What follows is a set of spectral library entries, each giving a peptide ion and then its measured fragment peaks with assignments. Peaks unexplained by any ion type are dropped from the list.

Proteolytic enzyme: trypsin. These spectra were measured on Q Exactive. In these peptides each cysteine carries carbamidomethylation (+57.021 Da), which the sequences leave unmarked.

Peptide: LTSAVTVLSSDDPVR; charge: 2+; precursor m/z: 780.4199
175.119  14 = y1
187.145  8 = a2
197.128  8 = b2-H2O
215.140  23 = b2
260.126  9 = int. TSA
284.163  14 = b3-H2O
355.199  14 = b4-H2O
371.241  83 = y3
373.211  11 = b4
555.312  11 = b6-H2O
688.332  10 = y6
758.333  11 = y7-NH3
775.361  49 = y7
888.447  62 = y8
987.519  33 = y9
1088.561  100 = y10
1187.640  28 = y11
1345.706  23 = y13
How sure: 0.99

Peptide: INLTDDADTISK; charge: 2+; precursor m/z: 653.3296
129.103  20 = y1-H2O
147.114  22 = y1
200.140  26 = a2
211.108  17 = b2-NH3
228.135  100 = b2
234.146  16 = y2
341.222  11 = b3
448.279  9 = y4
634.343  12 = y6
749.373  13 = y7
864.397  33 = y8
965.447  49 = y9
1078.532  30 = y10
1192.577  10 = y11
How sure: 0.99

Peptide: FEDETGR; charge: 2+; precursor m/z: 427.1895
74.061  2 = imm T
84.045  2 = imm E-H2O
102.056  5 = imm E
112.088  2 = imm R-NH3
120.082  100 = imm F
158.093  1 = y1-NH3
175.120  4 = y1
232.142  3 = y2
245.078  2 = int. ED
249.125  41 = a2
277.119  11 = b2
316.165  2 = y3-NH3
333.190  10 = y3
392.147  2 = b3
444.222  2 = y4-H2O
462.233  13 = y4
560.234  2 = y5-NH3
577.261  51 = y5
688.292  5 = y6-H2O
706.304  16 = y6
How sure: 0.99

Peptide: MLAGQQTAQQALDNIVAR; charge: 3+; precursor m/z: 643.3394
175.120  20 = y1
200.103  15 = int. AQ
217.138  71 = a2
245.133  37 = b2
246.157  21 = y2
257.125  21 = int. QQ
301.153  6 = int. QTA
316.170  12 = b3
328.164  7 = int. AQQ
343.163  9 = int. LDN
345.226  31 = y3
429.210  6 = int. QQTA
458.310  13 = y4
491.280  9 = y9-H2O²⁺
501.250  13 = b5
572.354  51 = y5
629.310  14 = b6
670.360  7 = y6-NH3
687.381  100 = y6
712.345  12 = b7-H2O
713.337  6 = b7-NH3
730.358  13 = b7
800.466  93 = y7
871.504  72 = y8
929.453  12 = b9
982.535  16 = y9-NH3
999.562  37 = y9
1110.591  10 = y10-NH3
1127.621  12 = y10
1198.657  6 = y11
How sure: 0.99